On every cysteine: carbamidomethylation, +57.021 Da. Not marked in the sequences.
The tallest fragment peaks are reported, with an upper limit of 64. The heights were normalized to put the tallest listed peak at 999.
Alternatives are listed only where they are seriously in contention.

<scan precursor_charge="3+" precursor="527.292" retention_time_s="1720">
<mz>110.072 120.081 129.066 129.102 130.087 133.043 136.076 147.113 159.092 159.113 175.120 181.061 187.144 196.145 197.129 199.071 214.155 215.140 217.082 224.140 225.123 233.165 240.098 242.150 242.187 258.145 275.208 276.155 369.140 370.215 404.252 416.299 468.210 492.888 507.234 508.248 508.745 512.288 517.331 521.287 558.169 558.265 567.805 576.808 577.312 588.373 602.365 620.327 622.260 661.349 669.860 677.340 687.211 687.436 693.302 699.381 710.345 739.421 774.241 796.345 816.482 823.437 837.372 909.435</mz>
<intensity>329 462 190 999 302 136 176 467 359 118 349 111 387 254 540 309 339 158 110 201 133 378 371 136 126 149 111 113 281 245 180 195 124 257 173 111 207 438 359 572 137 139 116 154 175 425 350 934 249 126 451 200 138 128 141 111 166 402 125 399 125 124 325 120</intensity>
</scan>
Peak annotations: 175.120 is y1 +R, 416.299 is y3 +KI, 602.365 is y5 +AD, 739.421 is y6 +H, 370.215 is y6++, 512.288 is y9++ +GNI, 576.808 is y10++ +E, 620.327 is y11++ +S, 669.860 is y12++ +V, 242.150 is b2 +QL, 567.805 is y10-H2O++, 661.349 is y12-NH3++, 224.140 is b2-H2O, 225.123 is b2-NH3, 710.345 is b7-H2O, 823.437 is b8-H2O, 214.155 is a2, 521.287 is prec-H2O+++, 110.072 is immonium H, 577.312 is y10++ isotope
Peptide matches: {"QLVSEGNIHADKIR": "99%"}
Bonds covered: 8 of 13
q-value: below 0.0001
Source protein: Spectrin beta chain, non-erythrocytic 2 (SPTBN2, O15020)
Organism: Homo sapiens
Neutral mass: 1578.854 Da
Order not fixed by the main ion series: Q1-L2, G6-I8, A10-D11, K12-I13

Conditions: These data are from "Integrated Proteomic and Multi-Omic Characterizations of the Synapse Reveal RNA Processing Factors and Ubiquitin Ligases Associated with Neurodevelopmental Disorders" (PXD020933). Species in the dataset: Homo sapiens and Mus musculus. Recorded for this sample: strain: hiPSC-derived induced neurons; material: induced neurons; time: 3 weeks; extract: postsynaptic density fraction. For digestion, trypsin was used. Data were collected with HCD fragmentation on Q Exactive.